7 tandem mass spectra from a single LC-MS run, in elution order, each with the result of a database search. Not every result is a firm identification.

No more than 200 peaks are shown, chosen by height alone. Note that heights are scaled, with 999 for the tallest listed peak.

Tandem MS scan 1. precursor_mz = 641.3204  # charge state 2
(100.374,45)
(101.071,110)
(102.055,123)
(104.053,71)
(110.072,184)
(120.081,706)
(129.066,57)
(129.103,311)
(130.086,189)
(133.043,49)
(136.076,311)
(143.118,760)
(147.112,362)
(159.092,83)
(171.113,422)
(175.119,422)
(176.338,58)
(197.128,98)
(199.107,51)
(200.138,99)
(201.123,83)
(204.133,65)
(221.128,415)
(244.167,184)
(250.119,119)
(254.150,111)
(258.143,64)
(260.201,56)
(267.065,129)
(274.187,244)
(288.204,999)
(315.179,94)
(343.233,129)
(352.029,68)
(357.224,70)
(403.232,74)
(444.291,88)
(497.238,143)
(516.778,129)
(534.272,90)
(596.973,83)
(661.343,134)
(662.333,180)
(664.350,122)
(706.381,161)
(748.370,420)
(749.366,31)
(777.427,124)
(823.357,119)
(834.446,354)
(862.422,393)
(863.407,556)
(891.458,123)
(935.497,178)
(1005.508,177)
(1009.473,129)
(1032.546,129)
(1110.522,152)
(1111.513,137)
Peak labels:
- GA-CO internal, 101.071
- Imm-M, 104.053
- Imm-F, 120.081
- GA internal, 129.066
- a2, 143.118
- b2, 171.113
- y1, 175.119
- a3, 244.167
- b3-H2O, 254.150
- y2, 288.204
- y6, 661.343
- b8, 748.370
- y8, 862.422
- y9, 1009.473
- y10, 1110.522
Hits:
- GITFNSGAMNLR at M+1 | medium
- GITFNSGAMN[Deamidated]LR | very low
The 1 Da shift has two readings: isotope or deamidation.

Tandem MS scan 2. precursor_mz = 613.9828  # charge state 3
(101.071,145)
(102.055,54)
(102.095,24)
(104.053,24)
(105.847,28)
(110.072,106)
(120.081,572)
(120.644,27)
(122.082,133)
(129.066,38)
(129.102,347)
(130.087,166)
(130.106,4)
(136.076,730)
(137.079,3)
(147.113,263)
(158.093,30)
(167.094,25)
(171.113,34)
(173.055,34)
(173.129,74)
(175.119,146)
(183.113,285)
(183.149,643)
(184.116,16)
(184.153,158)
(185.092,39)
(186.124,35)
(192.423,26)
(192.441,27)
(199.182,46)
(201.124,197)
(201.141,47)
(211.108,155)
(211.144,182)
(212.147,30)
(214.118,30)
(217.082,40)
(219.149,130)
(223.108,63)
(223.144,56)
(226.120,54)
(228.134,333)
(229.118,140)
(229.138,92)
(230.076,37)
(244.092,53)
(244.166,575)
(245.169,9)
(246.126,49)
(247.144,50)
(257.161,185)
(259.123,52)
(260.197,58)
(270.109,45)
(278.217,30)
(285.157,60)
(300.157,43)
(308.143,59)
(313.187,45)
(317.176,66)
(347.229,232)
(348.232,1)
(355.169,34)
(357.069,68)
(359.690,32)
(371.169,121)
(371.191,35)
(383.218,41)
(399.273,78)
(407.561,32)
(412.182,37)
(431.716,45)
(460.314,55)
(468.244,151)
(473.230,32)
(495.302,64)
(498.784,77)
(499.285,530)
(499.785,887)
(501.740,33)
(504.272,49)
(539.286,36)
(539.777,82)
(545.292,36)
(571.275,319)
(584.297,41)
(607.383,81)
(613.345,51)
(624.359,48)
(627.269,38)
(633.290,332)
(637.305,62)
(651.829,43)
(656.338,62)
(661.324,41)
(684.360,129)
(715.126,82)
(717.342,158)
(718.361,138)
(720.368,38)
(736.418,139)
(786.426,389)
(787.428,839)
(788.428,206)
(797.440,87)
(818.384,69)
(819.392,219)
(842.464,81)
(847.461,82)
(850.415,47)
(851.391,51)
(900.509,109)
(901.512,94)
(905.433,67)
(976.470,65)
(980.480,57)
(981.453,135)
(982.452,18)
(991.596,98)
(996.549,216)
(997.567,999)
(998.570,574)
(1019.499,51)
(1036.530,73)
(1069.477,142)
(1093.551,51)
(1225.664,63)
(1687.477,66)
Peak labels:
- Imm-Q, 101.071
- Imm-E, 102.055
- Imm-M, 104.053
- Imm-F, 120.081
- y1-H2O, 129.102
- y1-NH3, 130.087
- y1-H2O iso1, 130.106
- y1, 147.113
- a2, 183.149
- a2 iso1, 184.153
- b2, 211.144
- b2 iso1, 212.147
- IGG internal, 228.134
- IGG internal iso1, 229.138
- GGD internal, 230.076
- y2, 260.197
- y3, 347.229
- y3 iso1, 348.232
- y4, 460.314
- b5-H2O, 468.244
- y5, 607.383
- b6, 633.290
- y6, 736.418
- y7-NH3, 847.461
- y9-NH3, 1019.499
- y9, 1036.530
- y10, 1093.551
Hits:
- LPSSTM[Oxidation]IGGDQEFLSLK at M+1 | high

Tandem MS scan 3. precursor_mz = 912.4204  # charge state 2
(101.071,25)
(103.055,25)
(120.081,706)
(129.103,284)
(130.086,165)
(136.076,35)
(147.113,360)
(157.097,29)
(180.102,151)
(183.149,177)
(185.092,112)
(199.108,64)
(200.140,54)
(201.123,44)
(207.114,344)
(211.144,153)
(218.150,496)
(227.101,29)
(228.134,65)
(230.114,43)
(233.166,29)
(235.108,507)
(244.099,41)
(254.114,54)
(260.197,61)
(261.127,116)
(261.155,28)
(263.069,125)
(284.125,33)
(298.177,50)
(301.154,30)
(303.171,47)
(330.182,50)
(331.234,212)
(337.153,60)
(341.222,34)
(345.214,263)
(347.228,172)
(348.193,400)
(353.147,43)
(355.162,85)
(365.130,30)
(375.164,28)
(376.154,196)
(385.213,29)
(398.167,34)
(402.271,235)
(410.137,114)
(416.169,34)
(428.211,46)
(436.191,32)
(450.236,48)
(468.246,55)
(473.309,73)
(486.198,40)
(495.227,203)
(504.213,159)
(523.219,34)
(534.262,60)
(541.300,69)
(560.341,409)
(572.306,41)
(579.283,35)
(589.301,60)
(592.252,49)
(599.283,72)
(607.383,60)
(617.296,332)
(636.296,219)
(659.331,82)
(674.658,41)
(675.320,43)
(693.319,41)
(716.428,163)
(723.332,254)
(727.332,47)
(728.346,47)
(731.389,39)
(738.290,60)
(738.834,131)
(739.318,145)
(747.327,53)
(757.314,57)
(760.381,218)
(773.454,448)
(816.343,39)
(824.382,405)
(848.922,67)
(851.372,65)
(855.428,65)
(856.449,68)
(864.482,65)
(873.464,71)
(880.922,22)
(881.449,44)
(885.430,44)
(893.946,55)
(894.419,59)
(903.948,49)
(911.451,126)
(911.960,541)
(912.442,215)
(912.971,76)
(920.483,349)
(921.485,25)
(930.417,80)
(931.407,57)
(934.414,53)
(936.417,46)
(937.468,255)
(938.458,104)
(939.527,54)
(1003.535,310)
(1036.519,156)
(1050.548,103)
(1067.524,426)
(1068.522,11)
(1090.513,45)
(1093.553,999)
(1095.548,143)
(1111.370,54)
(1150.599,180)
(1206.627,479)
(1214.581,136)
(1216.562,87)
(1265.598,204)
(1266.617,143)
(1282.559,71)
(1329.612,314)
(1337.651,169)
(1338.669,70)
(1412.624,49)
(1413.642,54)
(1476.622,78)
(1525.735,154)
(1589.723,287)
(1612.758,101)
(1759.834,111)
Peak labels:
- Imm-F, 120.081
- y1-H2O, 129.103
- y1-NH3, 130.086
- y1, 147.113
- y2-H2O, 200.140
- y2-NH3, 201.123
- a2, 207.114
- y2, 218.150
- SAA internal, 230.114
- b2, 235.108
- b3-H2O, 330.182
- y3, 331.234
- b3, 348.193
- LM[Oxidation]D internal, 376.154
- y4, 402.271
- M[Oxidation]DF internal, 410.137
- y5, 473.309
- b4, 495.227
- FLM[Oxidation]D internal, 523.219
- y11 2+, 534.262
- y6, 560.341
- b5-H2O, 592.252
- y12-NH3 2+, 599.283
- y8, 716.428
- y14 2+, 738.834
- b6-H2O, 739.318
- b6, 757.314
- y9, 773.454
- y11, 1067.524
- y11 iso1, 1068.522
- y12, 1214.581
- y13, 1329.612
- y15-CH4SO, 1525.735
- y15, 1589.723
Hits:
- SFLM[Oxidation]DFMM[Dioxidation]GGVSAAIAK | low
- SFLM[Oxidation]DFM[Dioxidation]MGGVSAAIAK | very low
These differ only in where the modification sits.

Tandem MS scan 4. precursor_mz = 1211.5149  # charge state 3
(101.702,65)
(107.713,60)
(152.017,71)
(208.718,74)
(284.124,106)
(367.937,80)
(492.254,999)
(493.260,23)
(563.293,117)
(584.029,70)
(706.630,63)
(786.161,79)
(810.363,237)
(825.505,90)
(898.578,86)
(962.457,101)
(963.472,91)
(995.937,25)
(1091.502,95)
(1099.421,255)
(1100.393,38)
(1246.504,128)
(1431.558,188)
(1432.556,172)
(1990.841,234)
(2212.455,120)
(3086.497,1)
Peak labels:
- PEG internal, 284.124
- y4, 492.254
- y4 iso1, 493.260
- y5, 563.293
- y7, 810.363
- y17 2+, 995.937
- y9, 1099.421
- y10, 1246.504
- y12, 1431.558
- y12 iso1, 1432.556
- y17, 1990.841
Hits:
- GAAGHPATWIEQC[Carbamidomethyl]TC[Carbamidomethyl]PEGYLGQFC[Carbamidomethyl]ESC[Carbamidomethyl]APGYR at M+2 | low

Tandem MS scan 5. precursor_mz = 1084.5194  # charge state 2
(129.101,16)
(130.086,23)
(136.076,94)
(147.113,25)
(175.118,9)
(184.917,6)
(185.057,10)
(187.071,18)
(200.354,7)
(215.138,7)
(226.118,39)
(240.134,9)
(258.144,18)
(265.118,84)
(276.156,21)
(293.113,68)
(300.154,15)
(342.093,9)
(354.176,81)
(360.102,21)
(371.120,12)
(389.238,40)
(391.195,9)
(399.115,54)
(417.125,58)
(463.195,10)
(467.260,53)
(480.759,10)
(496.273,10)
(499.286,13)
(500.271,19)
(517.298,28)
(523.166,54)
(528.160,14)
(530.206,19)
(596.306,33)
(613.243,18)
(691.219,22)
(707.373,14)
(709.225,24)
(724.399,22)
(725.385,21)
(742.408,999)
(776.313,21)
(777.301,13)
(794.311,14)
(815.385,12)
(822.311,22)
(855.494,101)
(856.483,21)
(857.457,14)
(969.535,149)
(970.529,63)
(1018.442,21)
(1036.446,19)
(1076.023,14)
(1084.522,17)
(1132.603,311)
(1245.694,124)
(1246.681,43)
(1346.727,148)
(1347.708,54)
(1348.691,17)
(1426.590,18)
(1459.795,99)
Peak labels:
- y1-H2O, 129.101
- y1-NH3, 130.086
- Imm-Y, 136.076
- y1, 147.113
- GE internal, 187.071
- LT internal, 215.138
- PQ internal, 226.118
- y2-H2O, 258.144
- a2, 265.118
- y2, 276.156
- b2, 293.113
- GEL internal, 300.154
- EN[Deamidated]D-H2O internal, 342.093
- PQQ internal, 354.176
- EN[Deamidated]D internal, 360.102
- y3, 389.238
- LYN internal, 391.195
- EN[Deamidated]DG internal, 417.125
- IPQQ internal, 467.260
- y4-H2O, 499.286
- y4-NH3, 500.271
- y4, 517.298
- b4, 523.166
- PQQLE internal, 596.306
- b6-H2O, 691.219
- b6, 709.225
- y6-H2O, 724.399
- y6-NH3, 725.385
- y6, 742.408
- b7, 822.311
- y7, 855.494
- y8, 969.535
- b9-H2O, 1018.442
- b9, 1036.446
- prec-NH3 2+, 1076.023
- prec 2+, 1084.522
- y9, 1132.603
- y10, 1245.694
- y11, 1346.727
- y12, 1459.795
Hits:
- YEN[Deamidated]DGELTLYNIPQQLEK | fairly high

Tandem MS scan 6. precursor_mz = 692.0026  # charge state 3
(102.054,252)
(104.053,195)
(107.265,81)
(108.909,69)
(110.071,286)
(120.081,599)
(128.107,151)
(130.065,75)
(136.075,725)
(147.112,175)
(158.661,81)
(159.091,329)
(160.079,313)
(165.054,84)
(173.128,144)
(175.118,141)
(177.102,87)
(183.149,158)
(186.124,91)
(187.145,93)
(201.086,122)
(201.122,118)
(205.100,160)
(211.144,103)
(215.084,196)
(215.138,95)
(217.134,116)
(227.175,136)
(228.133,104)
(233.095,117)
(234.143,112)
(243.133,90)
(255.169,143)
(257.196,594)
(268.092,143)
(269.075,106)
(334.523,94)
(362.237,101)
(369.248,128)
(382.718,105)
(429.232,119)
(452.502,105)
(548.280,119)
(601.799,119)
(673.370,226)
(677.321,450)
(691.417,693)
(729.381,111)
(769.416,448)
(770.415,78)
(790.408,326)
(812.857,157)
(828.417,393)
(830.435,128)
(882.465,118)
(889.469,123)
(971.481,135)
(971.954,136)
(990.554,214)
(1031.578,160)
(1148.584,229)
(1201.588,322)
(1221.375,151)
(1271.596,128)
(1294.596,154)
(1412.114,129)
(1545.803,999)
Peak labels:
- Imm-E, 102.054
- Imm-M, 104.053
- Imm-H, 110.071
- y1, 175.118
- a2, 205.100
- b2-H2O, 215.084
- b2, 233.095
- y4, 548.280
- y5, 677.321
- y6, 790.408
- y14 2+, 828.417
- y17 2+, 971.481
- y10, 1148.584
Hits:
- MTANPC[Carbamidomethyl]HLGSTLLEEMIR at M+1 | fairly high

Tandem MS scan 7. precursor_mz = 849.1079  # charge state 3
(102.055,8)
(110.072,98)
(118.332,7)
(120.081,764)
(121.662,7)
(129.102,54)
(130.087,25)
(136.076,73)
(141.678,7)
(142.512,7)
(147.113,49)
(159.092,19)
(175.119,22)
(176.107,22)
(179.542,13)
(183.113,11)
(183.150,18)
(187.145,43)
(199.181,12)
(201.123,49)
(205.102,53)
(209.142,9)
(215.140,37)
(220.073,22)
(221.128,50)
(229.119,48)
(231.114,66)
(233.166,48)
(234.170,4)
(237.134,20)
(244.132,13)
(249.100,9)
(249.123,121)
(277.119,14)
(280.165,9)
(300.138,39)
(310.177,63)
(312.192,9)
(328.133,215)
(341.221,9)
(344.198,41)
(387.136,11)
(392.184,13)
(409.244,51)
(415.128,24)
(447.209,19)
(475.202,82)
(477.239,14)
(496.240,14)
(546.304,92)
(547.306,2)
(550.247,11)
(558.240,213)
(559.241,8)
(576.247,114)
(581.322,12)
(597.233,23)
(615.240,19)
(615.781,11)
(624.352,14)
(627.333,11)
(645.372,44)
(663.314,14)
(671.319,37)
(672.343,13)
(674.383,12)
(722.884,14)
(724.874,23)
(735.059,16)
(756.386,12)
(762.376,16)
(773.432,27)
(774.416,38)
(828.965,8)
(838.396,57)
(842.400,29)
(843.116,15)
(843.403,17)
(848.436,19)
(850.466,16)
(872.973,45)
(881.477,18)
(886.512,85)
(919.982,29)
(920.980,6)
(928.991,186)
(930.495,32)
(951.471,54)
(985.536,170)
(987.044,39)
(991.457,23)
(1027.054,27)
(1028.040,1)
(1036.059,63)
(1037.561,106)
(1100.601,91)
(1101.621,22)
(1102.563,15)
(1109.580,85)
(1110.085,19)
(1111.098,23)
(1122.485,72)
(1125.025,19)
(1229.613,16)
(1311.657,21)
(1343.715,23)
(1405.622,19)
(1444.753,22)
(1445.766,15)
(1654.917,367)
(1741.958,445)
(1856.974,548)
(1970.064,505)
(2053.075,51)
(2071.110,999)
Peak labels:
- Imm-H, 110.072
- Imm-F, 120.081
- y1-H2O, 129.102
- y1-NH3, 130.087
- Imm-Y, 136.076
- y1, 147.113
- TL-CO internal, 187.145
- LD-CO internal, 201.123
- TL internal, 215.140
- FT-CO internal, 221.128
- LD internal, 229.119
- FT-H2O internal, 231.114
- VH internal, 237.134
- DK internal, 244.132
- FT internal, 249.123
- a3, 300.138
- y2, 310.177
- PIT internal, 312.192
- b3, 328.133
- VLQ internal, 341.221
- y3, 409.244
- a4, 447.209
- b4, 475.202
- y4, 546.304
- y4 iso1, 547.306
- b5-H2O, 558.240
- b5-H2O iso1, 559.241
- b5, 576.247
- y5, 645.372
- b6-H2O, 671.319
- y12 2+, 722.884
- y6, 773.432
- y7, 886.512
- y16-H2O 2+, 919.982
- y16 2+, 928.991
- y17 2+, 985.536
- y18-H2O 2+, 1027.054
- y18 2+, 1036.059
- y9, 1100.601
- y19 2+, 1109.580
- y19 2+ iso1, 1110.085
- y11, 1343.715
- y14, 1654.917
- y15, 1741.958
- y16, 1856.974
- y17, 1970.064
- y18-H2O, 2053.075
- y18, 2071.110
Hits:
- C[Pyro-carbamidomethyl]ALFTLDSPITDKDVLQVHVYK | medium

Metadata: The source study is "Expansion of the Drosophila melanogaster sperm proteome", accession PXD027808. Sample from Drosophila melanogaster. Recorded for this sample: strain: w1118; material: sperm from seminal vesicles; time: 7 days old; medium: cornmeal medium. Protease: trypsin. Spectra were acquired on Q Exactive.